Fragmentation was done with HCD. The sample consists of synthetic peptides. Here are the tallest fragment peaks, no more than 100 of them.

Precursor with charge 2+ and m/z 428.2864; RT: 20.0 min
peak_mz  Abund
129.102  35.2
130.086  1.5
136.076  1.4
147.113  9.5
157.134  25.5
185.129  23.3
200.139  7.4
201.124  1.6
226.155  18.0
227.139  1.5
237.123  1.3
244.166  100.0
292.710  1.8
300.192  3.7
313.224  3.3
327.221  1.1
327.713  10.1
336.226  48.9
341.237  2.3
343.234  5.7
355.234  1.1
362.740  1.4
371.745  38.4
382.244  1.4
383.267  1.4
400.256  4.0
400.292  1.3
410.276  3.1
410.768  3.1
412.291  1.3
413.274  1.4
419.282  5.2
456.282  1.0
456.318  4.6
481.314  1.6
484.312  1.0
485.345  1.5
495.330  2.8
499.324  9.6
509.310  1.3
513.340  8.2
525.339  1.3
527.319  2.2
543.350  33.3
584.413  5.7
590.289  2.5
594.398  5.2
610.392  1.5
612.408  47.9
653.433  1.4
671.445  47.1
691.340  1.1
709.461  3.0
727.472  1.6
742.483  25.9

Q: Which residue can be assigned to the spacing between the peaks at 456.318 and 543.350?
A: A difference of 87.032 is observed; it matches serine (S), residue mass 87.032.

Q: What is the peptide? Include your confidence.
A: LAKSLVPK
Match probability: 99%

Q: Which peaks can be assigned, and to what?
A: 129.102 = y(1)-H2O, 130.086 = y(1)-NH3, 147.113 = y(1), 157.134 = a(2), 185.129 = b(2), 200.139 = internal AK, 201.124 = internal SL, 226.155 = y(2)-H2O, 227.139 = y(2)-NH3, 244.166 = y(2), 300.192 = internal SLV, 313.224 = b(3), 327.221 = y(6)-H2O 2+, 327.713 = y(6)-NH3 2+, 336.226 = y(6) 2+, 343.234 = y(3), 355.234 = b(7) 2+, 362.740 = y(7)-H2O 2+, 371.745 = y(7) 2+, 382.244 = b(4)-H2O, 400.256 = b(4), 419.282 = p-H2O 2+, 456.318 = y(4), 485.345 = a(5), 495.330 = b(5)-H2O, 513.340 = b(5), 525.339 = y(5)-H2O, 543.350 = y(5), 584.413 = a(6), 594.398 = b(6)-H2O, 612.408 = b(6), 653.433 = y(6)-H2O, 671.445 = y(6), 709.461 = b(7), 742.483 = y(7)